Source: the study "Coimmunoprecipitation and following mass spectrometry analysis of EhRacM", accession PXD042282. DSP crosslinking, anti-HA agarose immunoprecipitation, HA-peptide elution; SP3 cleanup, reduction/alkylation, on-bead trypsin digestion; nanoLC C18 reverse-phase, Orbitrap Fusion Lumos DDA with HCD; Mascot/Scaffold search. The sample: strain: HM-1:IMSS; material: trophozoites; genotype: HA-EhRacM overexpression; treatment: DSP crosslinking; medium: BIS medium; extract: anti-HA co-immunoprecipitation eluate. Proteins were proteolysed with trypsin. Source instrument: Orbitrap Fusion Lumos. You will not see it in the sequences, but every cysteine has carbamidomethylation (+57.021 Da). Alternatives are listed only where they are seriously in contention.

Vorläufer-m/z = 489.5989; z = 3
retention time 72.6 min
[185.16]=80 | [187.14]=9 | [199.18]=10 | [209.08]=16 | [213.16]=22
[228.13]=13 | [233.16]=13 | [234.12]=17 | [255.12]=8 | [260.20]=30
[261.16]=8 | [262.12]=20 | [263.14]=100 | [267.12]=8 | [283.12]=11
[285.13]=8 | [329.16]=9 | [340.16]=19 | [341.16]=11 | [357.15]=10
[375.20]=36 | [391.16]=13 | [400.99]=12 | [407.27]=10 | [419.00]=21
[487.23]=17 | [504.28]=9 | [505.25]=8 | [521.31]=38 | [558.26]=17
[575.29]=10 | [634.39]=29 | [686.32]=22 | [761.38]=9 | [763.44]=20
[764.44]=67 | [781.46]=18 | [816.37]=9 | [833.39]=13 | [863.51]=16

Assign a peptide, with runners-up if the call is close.
TTHFAQFINFIK
P(correct): 99%

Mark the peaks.
764.44	y6-NH3+
521.31	y4+
375.20	internal FIN
260.20	y2+
634.39	y5+
686.32	b6+
340.16	b3+
781.46	y6+
487.23	b4+
558.26	b5+
833.39	b7+
407.27	y3+
816.37	b7-NH3+
504.28	y4-NH3+
261.16	y4++